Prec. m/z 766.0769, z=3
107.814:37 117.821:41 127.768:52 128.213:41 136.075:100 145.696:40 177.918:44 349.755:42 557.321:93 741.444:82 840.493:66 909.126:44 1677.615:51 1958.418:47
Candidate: FGYVAQYPLTSTQVLAPVWR
Conf.: 0.60
Also possible: something unlisted (0.40)
Peak assignments: 136.08 imm. Y | 557.32 y4 | 741.44 y6 | 840.49 y7

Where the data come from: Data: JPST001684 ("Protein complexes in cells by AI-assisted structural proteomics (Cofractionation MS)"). Sample organism: Bacillus subtilis subsp. subtilis str. 168. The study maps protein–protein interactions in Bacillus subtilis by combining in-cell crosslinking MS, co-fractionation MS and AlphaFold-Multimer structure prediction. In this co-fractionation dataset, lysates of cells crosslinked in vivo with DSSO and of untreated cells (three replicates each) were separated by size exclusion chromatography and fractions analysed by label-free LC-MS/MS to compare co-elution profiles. Proteins were subjected to digestion with trypsin. The data come from Q Exactive.